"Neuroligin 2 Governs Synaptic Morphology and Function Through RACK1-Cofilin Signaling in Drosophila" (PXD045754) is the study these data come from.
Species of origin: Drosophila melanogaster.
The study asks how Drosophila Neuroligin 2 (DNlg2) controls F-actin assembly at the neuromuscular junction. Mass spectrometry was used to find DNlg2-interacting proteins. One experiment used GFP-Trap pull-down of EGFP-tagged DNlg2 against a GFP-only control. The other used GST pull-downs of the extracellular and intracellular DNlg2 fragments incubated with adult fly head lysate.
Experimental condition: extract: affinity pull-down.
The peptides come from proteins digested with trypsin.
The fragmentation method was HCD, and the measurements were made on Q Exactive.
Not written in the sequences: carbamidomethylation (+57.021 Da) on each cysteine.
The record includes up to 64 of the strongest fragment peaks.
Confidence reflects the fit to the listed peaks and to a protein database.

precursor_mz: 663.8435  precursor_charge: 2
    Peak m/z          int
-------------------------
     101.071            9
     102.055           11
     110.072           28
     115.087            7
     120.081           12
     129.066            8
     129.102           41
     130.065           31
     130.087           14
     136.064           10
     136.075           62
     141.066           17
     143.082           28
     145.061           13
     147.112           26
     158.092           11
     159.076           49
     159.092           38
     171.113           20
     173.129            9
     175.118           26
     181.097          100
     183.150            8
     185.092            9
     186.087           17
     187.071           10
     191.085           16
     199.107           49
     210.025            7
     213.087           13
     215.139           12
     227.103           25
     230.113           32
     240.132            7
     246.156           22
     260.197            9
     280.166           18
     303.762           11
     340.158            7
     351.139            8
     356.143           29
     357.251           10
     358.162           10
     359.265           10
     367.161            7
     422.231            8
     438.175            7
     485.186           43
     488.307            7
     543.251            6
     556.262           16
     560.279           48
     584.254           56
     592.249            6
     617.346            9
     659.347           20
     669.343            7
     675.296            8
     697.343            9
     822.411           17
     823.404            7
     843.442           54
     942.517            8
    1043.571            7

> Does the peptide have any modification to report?
None.

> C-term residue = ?
K = lysine.

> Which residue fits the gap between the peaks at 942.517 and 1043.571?
The difference is 101.054, which corresponds to threonine (T), residue mass 101.048.

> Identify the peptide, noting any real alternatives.
  GEPTVPEEEVIK, probability 0.99

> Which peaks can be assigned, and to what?
102.055: Imm-E | 129.102: y1-H2O | 130.087: y1-NH3 | 147.112: y1 | 159.076: a2 | 187.071: b2 | 260.197: y2 | 359.265: y3 | 367.161: b4-H2O | 422.231: y7++ | 488.307: y4 | 617.346: y5 | 843.442: y7 | 942.517: y8 | 1043.571: y9